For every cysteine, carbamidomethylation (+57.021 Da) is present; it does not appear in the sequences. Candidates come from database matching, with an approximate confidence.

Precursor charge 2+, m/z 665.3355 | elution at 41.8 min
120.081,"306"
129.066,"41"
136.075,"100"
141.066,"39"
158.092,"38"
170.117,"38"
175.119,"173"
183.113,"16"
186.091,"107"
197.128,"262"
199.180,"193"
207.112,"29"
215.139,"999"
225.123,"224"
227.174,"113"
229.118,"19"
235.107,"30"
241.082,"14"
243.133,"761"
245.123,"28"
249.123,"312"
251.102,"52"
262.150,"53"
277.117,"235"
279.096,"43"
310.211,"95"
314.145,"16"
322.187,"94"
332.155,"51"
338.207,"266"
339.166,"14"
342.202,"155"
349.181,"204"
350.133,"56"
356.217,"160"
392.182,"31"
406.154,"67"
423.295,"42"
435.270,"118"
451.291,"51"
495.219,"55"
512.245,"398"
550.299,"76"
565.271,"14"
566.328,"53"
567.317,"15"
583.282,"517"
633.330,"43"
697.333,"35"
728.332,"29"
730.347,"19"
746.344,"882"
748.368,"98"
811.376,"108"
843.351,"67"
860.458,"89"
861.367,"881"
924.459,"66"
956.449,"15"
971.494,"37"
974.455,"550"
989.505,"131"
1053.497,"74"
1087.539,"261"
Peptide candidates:
1) ELLLDYAYSSR [99%]
Modifications: none; Elemental formula: C60H92N14O20; Monoisotopic mass: 1328.6612 Da; Precursor mass error: -3.6 ppm; Explained intensity: 73%; Cleavages seen: 9 of 10; Species: Homo sapiens; Precursor neutral mass: 1328.656 Da
Assigned peaks:
120.081,"306" (n/a)
129.066,"41" (n/a)
136.075,"100" (immonium Y)
141.066,"39" (n/a)
158.092,"38" (y1-NH3+)
170.117,"38" (n/a)
175.119,"173" (y1+)
183.113,"16" (n/a)
186.091,"107" (n/a)
197.128,"262" (n/a)
199.180,"193" (internal LL-CO)
207.112,"29" (internal YA-CO)
215.139,"999" (a2+)
225.123,"224" (b2-H2O+)
227.174,"113" (internal LL)
229.118,"19" (internal LD)
235.107,"30" (internal YA)
241.082,"14" (n/a)
243.133,"761" (b2+)
245.123,"28" (y2-NH3+)
249.123,"312" (n/a)
251.102,"52" (internal YS)
262.150,"53" (y2+)
277.117,"235" (n/a)
279.096,"43" (internal DY)
310.211,"95" (n/a)
314.145,"16" (n/a)
322.187,"94" (n/a)
332.155,"51" (y3-NH3+)
338.207,"266" (b3-H2O+)
339.166,"14" (n/a)
342.202,"155" (internal LLD)
349.181,"204" (y3+)
350.133,"56" (internal DYA)
356.217,"160" (b3+)
392.182,"31" (internal LDY)
406.154,"67" (n/a)
423.295,"42" (n/a)
435.270,"118" (n/a)
451.291,"51" (b4-H2O+)
495.219,"55" (y4-NH3+)
512.245,"398" (y4+)
550.299,"76" (n/a)
565.271,"14" (y5-H2O+)
566.328,"53" (n/a)
567.317,"15" (n/a)
583.282,"517" (y5+)
633.330,"43" (n/a)
697.333,"35" (n/a)
728.332,"29" (y6-H2O+)
730.347,"19" (n/a)
746.344,"882" (y6+)
748.368,"98" (n/a)
811.376,"108" (n/a)
843.351,"67" (n/a)
860.458,"89" (n/a)
861.367,"881" (y7+)
924.459,"66" (n/a)
956.449,"15" (y8-H2O+)
971.494,"37" (n/a)
974.455,"550" (y8+)
989.505,"131" (n/a)
1053.497,"74" (n/a)
1087.539,"261" (y9+)

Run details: The sample under study is from Homo sapiens. Fragmented using HCD.